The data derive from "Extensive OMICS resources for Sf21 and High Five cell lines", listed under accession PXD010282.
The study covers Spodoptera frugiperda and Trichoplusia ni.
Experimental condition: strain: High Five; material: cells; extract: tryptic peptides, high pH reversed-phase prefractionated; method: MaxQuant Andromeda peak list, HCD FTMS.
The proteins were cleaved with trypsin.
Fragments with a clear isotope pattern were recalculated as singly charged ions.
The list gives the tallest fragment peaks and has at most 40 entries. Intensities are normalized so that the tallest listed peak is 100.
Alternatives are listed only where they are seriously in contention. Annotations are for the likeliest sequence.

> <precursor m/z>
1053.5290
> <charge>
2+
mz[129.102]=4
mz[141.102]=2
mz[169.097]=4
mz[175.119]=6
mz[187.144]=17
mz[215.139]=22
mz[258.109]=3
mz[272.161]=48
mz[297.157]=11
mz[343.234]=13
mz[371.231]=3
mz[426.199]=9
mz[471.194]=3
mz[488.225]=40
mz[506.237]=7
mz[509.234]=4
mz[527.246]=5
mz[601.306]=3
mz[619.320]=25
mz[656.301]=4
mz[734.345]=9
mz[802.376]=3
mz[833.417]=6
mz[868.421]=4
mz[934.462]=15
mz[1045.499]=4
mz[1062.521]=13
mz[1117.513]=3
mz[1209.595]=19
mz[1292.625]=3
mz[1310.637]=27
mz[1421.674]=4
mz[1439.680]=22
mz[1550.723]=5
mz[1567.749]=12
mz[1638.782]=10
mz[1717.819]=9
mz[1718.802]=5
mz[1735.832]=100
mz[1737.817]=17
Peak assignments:
141.102 int PA-CO
169.097 int PA
175.119 y1
187.144 a2
215.139 b2
258.109 int QE
272.161 b3
297.157 int PAQ
343.234 a4
371.231 b4
426.199 int PAQE
488.225 y3-H2O
506.237 y3
527.246 int PAQET
601.306 y4-H2O
619.320 y4
734.345 y5
833.417 y6
868.421 y14++
934.462 y7
1045.499 y8-NH3
1062.521 y8
1209.595 y9
1292.625 y10-H2O
1310.637 y10
1421.674 y11-H2O
1439.680 y11
1550.723 y12-NH3
1567.749 y12
1638.782 y13
1717.819 y14-H2O
1718.802 y14-NH3
1735.832 y14
Proposed sequence: TLGVPAQETFQTVDLW[Oxidation]ER (75%)
Observed mass: 2105.043 Da